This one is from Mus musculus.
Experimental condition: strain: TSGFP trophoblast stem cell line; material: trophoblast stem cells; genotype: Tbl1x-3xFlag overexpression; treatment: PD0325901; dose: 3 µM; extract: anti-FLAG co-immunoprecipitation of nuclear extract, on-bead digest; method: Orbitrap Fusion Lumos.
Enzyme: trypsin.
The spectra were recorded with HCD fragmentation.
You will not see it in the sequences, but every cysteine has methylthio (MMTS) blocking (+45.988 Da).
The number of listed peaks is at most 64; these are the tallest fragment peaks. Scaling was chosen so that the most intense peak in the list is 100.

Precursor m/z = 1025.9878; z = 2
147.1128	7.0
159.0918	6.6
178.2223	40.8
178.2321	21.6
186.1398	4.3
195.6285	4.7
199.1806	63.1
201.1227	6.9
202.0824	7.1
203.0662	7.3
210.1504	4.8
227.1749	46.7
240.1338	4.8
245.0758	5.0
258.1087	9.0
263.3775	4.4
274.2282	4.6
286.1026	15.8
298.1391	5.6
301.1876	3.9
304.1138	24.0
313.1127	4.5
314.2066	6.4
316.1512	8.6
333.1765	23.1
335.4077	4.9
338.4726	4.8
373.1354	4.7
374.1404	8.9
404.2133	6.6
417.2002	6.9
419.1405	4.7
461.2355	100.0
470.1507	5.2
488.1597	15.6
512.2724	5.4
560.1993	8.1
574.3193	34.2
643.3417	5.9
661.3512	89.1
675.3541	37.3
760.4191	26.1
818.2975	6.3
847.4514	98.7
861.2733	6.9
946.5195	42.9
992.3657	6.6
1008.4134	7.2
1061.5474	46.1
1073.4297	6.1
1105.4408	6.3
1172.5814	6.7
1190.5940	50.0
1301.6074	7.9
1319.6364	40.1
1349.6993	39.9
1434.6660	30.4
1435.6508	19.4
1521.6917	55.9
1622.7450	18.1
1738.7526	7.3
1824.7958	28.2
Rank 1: ILSDTSDEEDVSVSIGAGEK
Assignment confidence: almost certain, 99%
Calculated mass: 2049.9590 Da; Precursor mass error: +1.0 ppm; Cleavages seen: 17 of 19; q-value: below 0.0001; Organism: Mus musculus; Residues whose order the peaks leave open: G18-E19
Marked peaks: y1 = 147.1128, a2 = 199.1806, LS internal = 201.1227, SD internal = 203.0662, b2 = 227.1749, DE internal = 245.0758, AGE internal = 258.1087, SDT-H2O internal = 286.1026, SDT internal = 304.1138, b3 = 314.2066, y3-NH3 = 316.1512, y3 = 333.1765, y4 = 404.2133, LSDT internal = 417.2002, DTSD internal = 419.1405, y5 = 461.2355, b5-H2O = 512.2724, y6 = 574.3193, y7-H2O = 643.3417, y7 = 661.3512, y8 = 760.4191, y9 = 847.4514, y10 = 946.5195, y11 = 1061.5474, y12-H2O = 1172.5814, y12 = 1190.5940, y13 = 1319.6364, y14 = 1434.6660, y15 = 1521.6917, y16 = 1622.7450, y18 = 1824.7958